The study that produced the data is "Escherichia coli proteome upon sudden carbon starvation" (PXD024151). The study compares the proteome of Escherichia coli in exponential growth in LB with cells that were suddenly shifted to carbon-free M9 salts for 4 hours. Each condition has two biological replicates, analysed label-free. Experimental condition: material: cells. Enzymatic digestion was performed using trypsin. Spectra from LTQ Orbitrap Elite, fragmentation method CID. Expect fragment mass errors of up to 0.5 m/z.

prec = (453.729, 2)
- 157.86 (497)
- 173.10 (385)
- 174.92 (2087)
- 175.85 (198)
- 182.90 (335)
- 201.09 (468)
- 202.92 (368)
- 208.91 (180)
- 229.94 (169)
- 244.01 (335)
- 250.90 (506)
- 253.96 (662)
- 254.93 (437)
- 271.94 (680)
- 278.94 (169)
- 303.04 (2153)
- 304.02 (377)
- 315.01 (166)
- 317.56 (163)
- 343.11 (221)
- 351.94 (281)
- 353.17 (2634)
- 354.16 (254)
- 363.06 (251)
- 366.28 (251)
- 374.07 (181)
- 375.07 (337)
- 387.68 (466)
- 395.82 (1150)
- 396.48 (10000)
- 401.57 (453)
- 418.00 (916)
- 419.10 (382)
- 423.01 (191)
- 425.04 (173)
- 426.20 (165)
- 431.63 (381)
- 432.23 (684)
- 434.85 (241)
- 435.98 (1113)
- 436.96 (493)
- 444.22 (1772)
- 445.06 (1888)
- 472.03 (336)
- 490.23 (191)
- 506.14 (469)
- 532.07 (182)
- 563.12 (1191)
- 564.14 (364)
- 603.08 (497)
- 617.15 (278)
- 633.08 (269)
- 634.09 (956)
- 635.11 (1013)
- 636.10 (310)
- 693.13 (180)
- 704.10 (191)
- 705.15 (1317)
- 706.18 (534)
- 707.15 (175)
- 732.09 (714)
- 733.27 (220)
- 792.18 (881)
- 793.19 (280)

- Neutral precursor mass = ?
  Evaluating 2 × (m/z − 1.00728) gives 905.443 Da.

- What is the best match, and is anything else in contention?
  1. DREMTVR	secure

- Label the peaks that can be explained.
  m/z 174.92: y1
m/z 244.01: a2
m/z 253.96: b2-H2O
m/z 271.94: b2
m/z 375.07: y3
m/z 396.48: y6²⁺
m/z 506.14: y4
m/z 532.07: b4
m/z 617.15: y5-H2O
m/z 633.08: b5
m/z 635.11: y5
m/z 636.10: y5+i
m/z 732.09: b6
m/z 733.27: b6+i

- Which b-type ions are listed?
  b2, b4, b5 and b6.

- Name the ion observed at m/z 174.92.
  The ion observed at m/z 174.92 is y1. It represents the last residue (R), charge 1+.